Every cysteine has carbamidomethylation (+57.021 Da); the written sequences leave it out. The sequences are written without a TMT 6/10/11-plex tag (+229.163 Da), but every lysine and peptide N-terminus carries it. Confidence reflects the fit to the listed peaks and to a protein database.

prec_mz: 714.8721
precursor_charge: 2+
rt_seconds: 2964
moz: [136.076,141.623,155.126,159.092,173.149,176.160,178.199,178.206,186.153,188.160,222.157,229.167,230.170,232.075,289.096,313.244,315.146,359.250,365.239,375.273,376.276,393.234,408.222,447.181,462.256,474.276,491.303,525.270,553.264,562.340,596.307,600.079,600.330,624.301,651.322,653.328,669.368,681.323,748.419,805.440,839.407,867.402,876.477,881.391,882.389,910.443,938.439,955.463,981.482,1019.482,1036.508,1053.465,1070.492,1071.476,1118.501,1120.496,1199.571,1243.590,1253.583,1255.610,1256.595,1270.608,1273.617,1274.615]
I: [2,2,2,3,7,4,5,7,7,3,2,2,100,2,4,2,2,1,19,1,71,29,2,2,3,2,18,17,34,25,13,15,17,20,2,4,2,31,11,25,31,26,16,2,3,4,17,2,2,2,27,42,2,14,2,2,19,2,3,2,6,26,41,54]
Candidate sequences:
1) YCAGWADK (almost certain, 99%)
Molecular formula: C59[13C]8H99N13[15N]2O17S
Calculated monoisotopic mass: 1427.7273 Da
Mass error: +1.6 ppm
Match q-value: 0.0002
Protein match: Aldehyde dehydrogenase 1A1 (Aldh1a1, P24549)
Position in protein: 132-139
Organism: Mus musculus
Neutral mass: 1427.730 Da
Ions assigned: y1 376.276, y2 491.303, y3 562.340, y4 748.419, y5 805.440, y6 876.477, y7 1036.508, b1 393.234, b2 553.264, b3 624.301, b4 681.323, b5 867.402, b6 938.439, b7 1053.465, y1-NH3 359.250, y2-NH3 474.276, y7-NH3 1019.482, a1 365.239, a2 525.270, a3 596.307, a4 653.328, a5 839.407, a6 910.443, internal CA 232.075, internal CAG 289.096, internal AGW 315.146, imm(Y) 136.076, imm(W) 159.092, cleaved tag 230.170

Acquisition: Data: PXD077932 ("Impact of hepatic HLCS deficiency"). The sample was obtained from Mus musculus. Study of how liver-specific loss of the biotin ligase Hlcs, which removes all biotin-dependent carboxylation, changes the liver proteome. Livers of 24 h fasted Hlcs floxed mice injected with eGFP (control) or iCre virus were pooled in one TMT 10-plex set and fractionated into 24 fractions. The digesting enzyme was trypsin. The mass spectrometer used was Orbitrap Fusion Lumos, with HCD as the fragmentation method.